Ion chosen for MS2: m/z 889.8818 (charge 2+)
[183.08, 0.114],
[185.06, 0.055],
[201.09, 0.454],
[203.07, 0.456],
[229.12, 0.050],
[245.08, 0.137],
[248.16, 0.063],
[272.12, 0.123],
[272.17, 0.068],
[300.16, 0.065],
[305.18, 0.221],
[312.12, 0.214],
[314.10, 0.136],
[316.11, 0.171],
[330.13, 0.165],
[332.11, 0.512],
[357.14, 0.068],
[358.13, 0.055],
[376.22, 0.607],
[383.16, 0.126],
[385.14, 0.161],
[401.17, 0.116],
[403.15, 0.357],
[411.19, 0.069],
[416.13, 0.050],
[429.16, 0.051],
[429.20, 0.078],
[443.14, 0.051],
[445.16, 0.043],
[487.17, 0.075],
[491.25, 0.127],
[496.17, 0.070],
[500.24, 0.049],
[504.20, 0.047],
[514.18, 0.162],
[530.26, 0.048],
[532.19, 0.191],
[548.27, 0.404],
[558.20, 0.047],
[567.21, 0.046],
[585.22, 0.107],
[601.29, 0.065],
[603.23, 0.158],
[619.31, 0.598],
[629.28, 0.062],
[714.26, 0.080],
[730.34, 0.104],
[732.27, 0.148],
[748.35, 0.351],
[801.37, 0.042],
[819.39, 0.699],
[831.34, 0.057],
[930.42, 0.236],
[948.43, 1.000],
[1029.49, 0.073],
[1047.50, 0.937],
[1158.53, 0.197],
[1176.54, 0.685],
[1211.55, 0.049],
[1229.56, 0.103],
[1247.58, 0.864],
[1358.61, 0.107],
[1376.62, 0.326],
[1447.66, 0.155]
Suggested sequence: SDEAEAEVEAEAGDAGTK
How sure: near certain, 99%
Calculated mass: 1777.7490 Da
Precursor error: +0.0 ppm
Bonds covered: 15 of 17
Source protein: Eukaryotic initiation factor 4F subunit p150 (TIF4631, P39935)
Position in protein: 373-390
Species: Saccharomyces cerevisiae
Order taken from the database: S1-D2, T17-K18
Peak assignments:
248.16  y2
305.18  y3
376.22  y4
491.25  y5
548.27  y6
619.31  y7
748.35  y8
819.39  y9
948.43  y10
1047.50  y11
1176.54  y12
1247.58  y13
1376.62  y14
1447.66  y15
203.07  b2
332.11  b3
403.15  b4
532.19  b5
603.23  b6
732.27  b7
831.34  b8
530.26  y6-H2O
601.29  y7-H2O
730.34  y8-H2O
801.37  y9-H2O
930.42  y10-H2O
1029.49  y11-H2O
1158.53  y12-H2O
1229.56  y13-H2O
1358.61  y14-H2O
185.06  b2-H2O
314.10  b3-H2O
385.14  b4-H2O
514.18  b5-H2O
585.22  b6-H2O
714.26  b7-H2O
504.20  a5
183.08  int. EA-H2O
201.09  int. EA
229.12  int. EV
245.08  int. DE
272.12  int. AEA
300.16  int. AEV
312.12  int. EAE-H2O
316.11  int. DEA
330.13  int. EAE
401.17  int. EAEA
429.20  int. EAEV
445.16  int. DEAE

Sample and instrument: Sample species: Saccharomyces cerevisiae. The digesting enzyme was trypsin. The data come from Orbitrap Fusion Lumos. Note that fragments of known charge are reported as if singly charged.